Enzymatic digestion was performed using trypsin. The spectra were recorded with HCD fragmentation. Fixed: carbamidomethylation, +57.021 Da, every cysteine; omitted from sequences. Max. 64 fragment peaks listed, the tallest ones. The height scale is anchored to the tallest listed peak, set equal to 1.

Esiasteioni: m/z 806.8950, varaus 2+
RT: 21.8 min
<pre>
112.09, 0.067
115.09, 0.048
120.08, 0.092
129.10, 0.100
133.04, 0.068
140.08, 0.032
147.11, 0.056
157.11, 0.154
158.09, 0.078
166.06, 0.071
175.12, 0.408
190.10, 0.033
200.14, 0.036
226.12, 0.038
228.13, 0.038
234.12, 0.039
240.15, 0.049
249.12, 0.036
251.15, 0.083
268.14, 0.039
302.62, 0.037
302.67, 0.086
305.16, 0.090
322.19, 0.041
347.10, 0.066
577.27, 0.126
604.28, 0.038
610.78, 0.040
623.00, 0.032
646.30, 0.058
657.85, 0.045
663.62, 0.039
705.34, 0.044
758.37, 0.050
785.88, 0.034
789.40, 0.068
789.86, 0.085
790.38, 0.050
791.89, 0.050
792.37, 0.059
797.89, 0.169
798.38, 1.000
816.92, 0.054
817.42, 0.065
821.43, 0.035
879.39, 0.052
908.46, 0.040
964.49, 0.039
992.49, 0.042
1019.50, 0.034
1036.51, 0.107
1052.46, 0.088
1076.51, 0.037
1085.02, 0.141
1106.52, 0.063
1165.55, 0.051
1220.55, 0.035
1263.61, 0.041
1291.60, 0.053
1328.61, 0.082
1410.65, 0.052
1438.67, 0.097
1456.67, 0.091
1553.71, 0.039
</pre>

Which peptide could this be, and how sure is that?
RQYEQSSLNNAFR (99%)

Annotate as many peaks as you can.
m/z 112.09: immonium R-NH3
m/z 120.08: immonium F
m/z 157.11: y1-H2O+
m/z 158.09: y1-NH3+
m/z 175.12: y1+
m/z 200.14: internal LN-CO
m/z 228.13: internal LN
m/z 268.14: b2-NH3+
m/z 305.16: y2-NH3+
m/z 322.19: y2+
m/z 577.27: b4+
m/z 604.28: y5-NH3+
m/z 610.78: b10++
m/z 646.30: b11++
m/z 705.34: b5+
m/z 792.37: b6+
m/z 797.89: parent-H2O++
m/z 798.38: parent-NH3++
m/z 821.43: y7+
m/z 879.39: b7+
m/z 908.46: y8+
m/z 964.49: a8+
m/z 992.49: b8+
m/z 1019.50: y9-NH3+
m/z 1036.51: y9+
m/z 1106.52: b9+
m/z 1165.55: y10+
m/z 1220.55: b10+
m/z 1291.60: b11+
m/z 1328.61: y11+
m/z 1438.67: b12+
m/z 1456.67: y12+